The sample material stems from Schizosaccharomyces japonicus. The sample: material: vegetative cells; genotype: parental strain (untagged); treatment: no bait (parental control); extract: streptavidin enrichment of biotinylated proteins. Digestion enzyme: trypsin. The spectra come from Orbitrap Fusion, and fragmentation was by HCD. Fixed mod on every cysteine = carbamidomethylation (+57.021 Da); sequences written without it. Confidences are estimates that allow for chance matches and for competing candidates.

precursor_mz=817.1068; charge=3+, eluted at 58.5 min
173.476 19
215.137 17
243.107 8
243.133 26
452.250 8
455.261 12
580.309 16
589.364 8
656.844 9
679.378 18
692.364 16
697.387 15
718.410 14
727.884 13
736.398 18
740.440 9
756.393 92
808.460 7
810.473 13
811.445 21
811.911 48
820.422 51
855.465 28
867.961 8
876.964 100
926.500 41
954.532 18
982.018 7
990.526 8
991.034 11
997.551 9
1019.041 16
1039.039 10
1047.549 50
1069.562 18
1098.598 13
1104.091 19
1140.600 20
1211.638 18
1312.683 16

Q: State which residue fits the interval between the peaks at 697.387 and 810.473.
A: The residue mass of leucine or isoleucine (L/I) is 113.084, which matches the gap of 113.086.

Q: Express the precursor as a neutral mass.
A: A neutral mass of 2448.299 Da follows from (m/z − 1.00728) × 3.

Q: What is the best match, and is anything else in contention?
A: ELLGGQVLQGAATAADVHELLTSR, 0.99

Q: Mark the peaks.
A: 589.364 [y5] | 718.410 [y6] | 855.465 [y7] | 954.532 [y8] | 1069.562 [y9] | 1140.600 [y10] | 1211.638 [y11] | 1312.683 [y12] | 656.844 [y12^2] | 692.364 [y13^2] | 727.884 [y14^2] | 756.393 [y15^2] | 820.422 [y16^2] | 876.964 [y17^2] | 926.500 [y18^2] | 990.526 [y19^2] | 1019.041 [y20^2] | 1047.549 [y21^2] | 1104.091 [y22^2] | 736.398 [y22^3] | 243.133 [b2] | 697.387 [b7] | 810.473 [b8] | 811.911 [y16-NH3^2] | 867.961 [y17-H2O^2] | 982.018 [y19-NH3^2] | 1039.039 [y21-NH3^2] | 452.250 [b5-H2O] | 580.309 [b6-H2O] | 679.378 [b7-H2O] | 215.137 [a2] | 243.107 [GGQ internal] | 991.034 [y19^2 iso1]